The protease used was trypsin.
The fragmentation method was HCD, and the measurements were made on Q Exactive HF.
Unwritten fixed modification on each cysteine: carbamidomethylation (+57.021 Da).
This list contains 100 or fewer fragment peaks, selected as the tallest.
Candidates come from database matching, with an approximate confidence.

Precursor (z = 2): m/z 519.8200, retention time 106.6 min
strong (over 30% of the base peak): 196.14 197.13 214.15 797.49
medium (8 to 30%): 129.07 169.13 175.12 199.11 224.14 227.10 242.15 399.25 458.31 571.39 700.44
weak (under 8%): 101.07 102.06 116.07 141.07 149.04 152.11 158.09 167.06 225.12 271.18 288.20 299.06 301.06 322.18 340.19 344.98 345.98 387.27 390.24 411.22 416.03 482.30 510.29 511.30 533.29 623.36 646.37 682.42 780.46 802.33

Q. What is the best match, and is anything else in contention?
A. QIPELAVLR
Estimated confidence: high, 99%
Other candidates: none

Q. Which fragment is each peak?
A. y7 at 797.49, a2 at 214.15, y5 at 571.39, int. PE at 227.10, y7^2+ at 399.25, y6 at 700.44, int. PE-28 at 199.11, y1 at 175.12, b2-18 at 224.14, y4 at 458.31, b2 at 242.15, int. IPE at 340.19, int. PELA at 411.22, y3 at 387.27, int. PELAV at 510.29, y2 at 288.20, b2-17 at 225.12, a1 at 101.07, y2-17 at 271.18, y7-17 at 780.46, y7-18^2+ at 390.24, y1-17 at 158.09, precursor-17^2+ at 511.30, y6-18 at 682.42, b3-17 at 322.18, imm E at 102.06

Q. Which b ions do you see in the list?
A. b2.

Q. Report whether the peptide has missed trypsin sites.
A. None were missed.